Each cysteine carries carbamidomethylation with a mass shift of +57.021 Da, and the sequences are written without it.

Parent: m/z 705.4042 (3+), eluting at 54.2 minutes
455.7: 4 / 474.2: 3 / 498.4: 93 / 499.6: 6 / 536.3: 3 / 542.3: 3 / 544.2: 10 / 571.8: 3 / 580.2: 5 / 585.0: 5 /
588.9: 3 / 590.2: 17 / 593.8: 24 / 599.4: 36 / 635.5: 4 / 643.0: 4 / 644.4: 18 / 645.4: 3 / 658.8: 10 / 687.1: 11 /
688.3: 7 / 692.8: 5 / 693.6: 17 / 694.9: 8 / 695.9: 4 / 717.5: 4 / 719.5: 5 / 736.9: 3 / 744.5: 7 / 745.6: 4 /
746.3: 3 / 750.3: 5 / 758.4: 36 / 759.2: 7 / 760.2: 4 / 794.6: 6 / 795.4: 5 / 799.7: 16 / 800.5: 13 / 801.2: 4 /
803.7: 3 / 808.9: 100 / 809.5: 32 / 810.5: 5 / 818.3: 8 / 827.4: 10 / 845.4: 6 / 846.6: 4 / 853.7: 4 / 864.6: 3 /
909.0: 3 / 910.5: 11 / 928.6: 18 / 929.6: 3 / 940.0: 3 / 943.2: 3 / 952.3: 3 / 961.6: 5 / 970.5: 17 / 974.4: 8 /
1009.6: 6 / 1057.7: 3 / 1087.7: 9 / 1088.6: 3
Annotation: y4+ (498.4) | y5+ (599.4) | y8+ (928.6) | b5+ (542.3) | b8+ (845.4) | b9+ (974.4) | b10+ (1087.7) | b10++ (544.2) | b11++ (593.8) | b12++ (644.4) | b15++ (808.9) | b18++ (970.5) | y8-H2O+ (910.5) | y13++ or b14++ (758.4) | y7+ or b8-H2O+ (827.4) | y8+ isotope (929.6) | b10+ isotope (1088.6)
Putative peptide: KGENIGFVEIVTDLTPIIR [99%]
Modifications: none | Elemental formula: C96H160N24O29 | Calculated mass: 2113.1783 Da | Mass error: +5.9 ppm | Bond coverage: 9 of 18 | Neutral mass: 2113.191 Da

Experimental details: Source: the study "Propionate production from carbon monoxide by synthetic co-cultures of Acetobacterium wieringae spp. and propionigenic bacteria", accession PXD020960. Species listed for the study: Acetobacterium wieringae and Anaerotignum neopropionicum DSM 3847. enzyme=trypsin. Peptides were fragmented with CID and the spectra were recorded on LTQ Orbitrap. MS2 resolution: low (0.5 m/z tolerance).